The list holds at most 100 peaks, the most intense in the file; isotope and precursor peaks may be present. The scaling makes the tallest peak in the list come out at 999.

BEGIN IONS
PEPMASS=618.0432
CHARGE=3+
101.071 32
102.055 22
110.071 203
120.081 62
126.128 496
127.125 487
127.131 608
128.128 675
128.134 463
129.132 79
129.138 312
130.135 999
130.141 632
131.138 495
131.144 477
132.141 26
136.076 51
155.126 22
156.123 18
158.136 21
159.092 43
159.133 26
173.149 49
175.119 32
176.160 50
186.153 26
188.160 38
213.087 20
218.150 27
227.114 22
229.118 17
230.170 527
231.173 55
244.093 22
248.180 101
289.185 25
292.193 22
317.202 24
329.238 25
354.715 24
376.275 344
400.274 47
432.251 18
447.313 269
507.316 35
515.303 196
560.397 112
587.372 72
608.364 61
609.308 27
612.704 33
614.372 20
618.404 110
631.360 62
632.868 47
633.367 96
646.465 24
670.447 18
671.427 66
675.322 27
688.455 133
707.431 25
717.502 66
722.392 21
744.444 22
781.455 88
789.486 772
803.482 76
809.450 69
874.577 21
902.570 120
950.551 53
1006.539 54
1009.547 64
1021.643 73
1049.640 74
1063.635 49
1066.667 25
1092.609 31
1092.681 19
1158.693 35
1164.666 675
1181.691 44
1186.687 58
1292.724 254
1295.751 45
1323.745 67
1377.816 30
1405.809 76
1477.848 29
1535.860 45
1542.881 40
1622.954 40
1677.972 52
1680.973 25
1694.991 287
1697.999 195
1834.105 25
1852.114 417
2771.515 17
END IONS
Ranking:
  [TMT6plex]-SK[TMT6plex]DIFDQLAK[TMT6plex], confident
Modifications: a TMT 6/10/11-plex tag on the N-terminus, a TMT 6/10/11-plex tag on K2 and a TMT 6/10/11-plex tag on K10; Intensity explained: 76%; Cleavages seen: 8 of 9; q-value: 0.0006; From protein: DNA replication licensing factor MCM3 (MCM3, P25205); Protein positions: 292-301; Protein's organism: Homo sapiens; Observed mass: 1851.108 Da
Ions assigned:
y1	376.275
y2	447.313
y3	560.397
y4	688.455
y5	803.482
y6	950.551
y7	1063.635
b1	317.202
b3	789.486
b4	902.570
b5	1049.640
b6	1164.666
b7	1292.724
b8	1405.809
y4-H2O	670.447
y4-NH3	671.427
a2	646.465
a4	874.577
a5	1021.643
a8	1377.816
parent	1852.114
int DI	229.118
int DQ	244.093
imm. Q	101.071
imm. F	120.081
whole tag	230.170
reporter	126.128
reporter	127.125
reporter	127.131
reporter	128.128
reporter	128.134
reporter	129.132
reporter	129.138
reporter	130.135
reporter	130.141
reporter	131.138
reporter	131.144
reporter isotope	132.141
whole tag isotope	231.173

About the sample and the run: The sample derives from Homo sapiens. Recorded for this sample: material: esophageal biopsy; multiplexed: Barrett's esophagus, paired adjacent normal and non-Barrett's control biopsies. The digestion used trypsin. The spectra were recorded on Q Exactive HF-X. Peaks come from MaxQuant's processed lists, in which most multiply charged fragments are given as 1+.